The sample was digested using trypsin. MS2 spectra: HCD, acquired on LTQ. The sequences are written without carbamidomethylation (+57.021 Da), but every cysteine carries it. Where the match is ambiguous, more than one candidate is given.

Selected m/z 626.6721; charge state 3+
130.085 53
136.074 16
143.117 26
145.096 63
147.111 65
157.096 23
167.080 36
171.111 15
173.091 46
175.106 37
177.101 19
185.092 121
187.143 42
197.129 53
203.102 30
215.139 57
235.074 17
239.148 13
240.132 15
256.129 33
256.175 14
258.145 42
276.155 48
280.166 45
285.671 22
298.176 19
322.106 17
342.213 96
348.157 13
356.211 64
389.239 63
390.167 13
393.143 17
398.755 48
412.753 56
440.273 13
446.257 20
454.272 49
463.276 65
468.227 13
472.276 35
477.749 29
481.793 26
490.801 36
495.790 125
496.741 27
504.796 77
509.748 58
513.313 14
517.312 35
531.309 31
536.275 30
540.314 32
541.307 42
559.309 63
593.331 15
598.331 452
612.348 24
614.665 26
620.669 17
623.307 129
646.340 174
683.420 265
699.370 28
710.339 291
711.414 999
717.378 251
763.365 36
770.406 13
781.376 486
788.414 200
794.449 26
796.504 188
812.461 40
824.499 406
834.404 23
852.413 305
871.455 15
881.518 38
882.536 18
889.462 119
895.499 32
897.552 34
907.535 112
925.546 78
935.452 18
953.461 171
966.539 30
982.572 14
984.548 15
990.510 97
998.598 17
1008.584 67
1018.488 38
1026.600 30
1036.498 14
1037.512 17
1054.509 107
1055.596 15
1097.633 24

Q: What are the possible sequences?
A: {"VRDGLGILTTAASSM(ox)LEK": "secure, 99%"}

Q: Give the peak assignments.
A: y1-NH3 = 130.085, internal GL-CO = 143.117, internal TA-CO = 145.096, y1 = 147.111, internal GL = 171.111, internal TA = 173.091, internal TT-CO = 175.106, b3-H2O++ = 177.101, internal TT-H2O = 185.092, internal LT-CO = 187.143, internal LT-H2O = 197.129, internal TT = 203.102, internal LT = 215.139, internal SM(ox) = 235.074, b2-NH3 = 239.148, b2 = 256.175, y2-H2O = 258.145, y2 = 276.155, internal SSM(ox) = 322.106, internal SM(ox)L = 348.157, b7++ = 356.211, y3 = 389.239, internal M(ox)LE = 390.167, internal ASSM(ox) = 393.143, b8++ = 412.753, b9-H2O++ = 454.272, b9++ = 463.276, y9-H2O++ = 468.227, y4-CH4SO = 472.276, b10-H2O++ = 504.796, a5 = 513.313, y4 = 536.275, b11-H2O++ = 540.314, b5 = 541.307, y5-CH4SO = 559.309, b6 = 598.331, prec-H2O+++ = 620.669, y5 = 623.307, y6-CH4SO = 646.340, a7 = 683.420, y6 = 710.339, b7 = 711.414, y14-NH3++ = 717.378, y7-H2O = 763.365, y7 = 781.376, y8-CH4SO = 788.414, a8 = 796.504, b8 = 824.499, y8-H2O = 834.404, y8 = 852.413, y9-CH4SO = 889.462, a9 = 897.552, b9-H2O = 907.535, b9 = 925.546, y9-H2O = 935.452, y9 = 953.461, y10-CH4SO = 990.510, a10 = 998.598, b10-H2O = 1008.584, b10 = 1026.600, y10-H2O = 1036.498, y10 = 1054.509, b11 = 1097.633